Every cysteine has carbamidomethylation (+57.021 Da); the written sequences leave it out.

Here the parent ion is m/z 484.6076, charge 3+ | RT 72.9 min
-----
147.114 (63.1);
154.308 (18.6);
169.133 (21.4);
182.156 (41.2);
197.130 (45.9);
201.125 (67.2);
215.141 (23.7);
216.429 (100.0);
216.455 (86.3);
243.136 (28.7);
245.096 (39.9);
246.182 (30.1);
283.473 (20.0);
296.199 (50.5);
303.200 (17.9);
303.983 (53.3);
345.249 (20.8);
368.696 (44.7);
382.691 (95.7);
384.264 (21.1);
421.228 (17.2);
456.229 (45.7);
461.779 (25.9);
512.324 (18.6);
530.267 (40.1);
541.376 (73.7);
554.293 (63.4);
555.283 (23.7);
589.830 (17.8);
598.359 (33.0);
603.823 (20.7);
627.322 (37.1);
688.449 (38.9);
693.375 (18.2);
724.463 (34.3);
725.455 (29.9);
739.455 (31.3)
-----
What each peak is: 147.114 (y1) | 169.133 (internal PV-28) | 197.130 (internal PV) | 215.141 (internal LT) | 245.096 (b2) | 246.182 (y2) | 296.199 (internal PVV) | 345.249 (y3) | 382.691 (b7^2) | 456.229 (b8^2) | 461.779 (y8^2) | 530.267 (b5) | 541.376 (y5) | 554.293 (b10^2) | 603.823 (b11^2) | 627.322 (b6) | 688.449 (y6)
Candidates, best first:
#1 PM[Oxidation]LTAPHFPVVVK: 80%
#2 P[Oxidation]MLTAPHFPVVVK: 15%
Positional isomers that this scan does not fully resolve.
From protein: Synapsin III (SYN3, A0A3Q1M8V8)
Protein positions: 295-307

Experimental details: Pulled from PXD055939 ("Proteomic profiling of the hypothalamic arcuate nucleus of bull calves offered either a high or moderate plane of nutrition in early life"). Sample origin: Bos taurus. Sample conditions: material: hypothalamic arcuate nucleus. Enzymatic digestion was performed using trypsin. Measured on Q Exactive HF (HCD).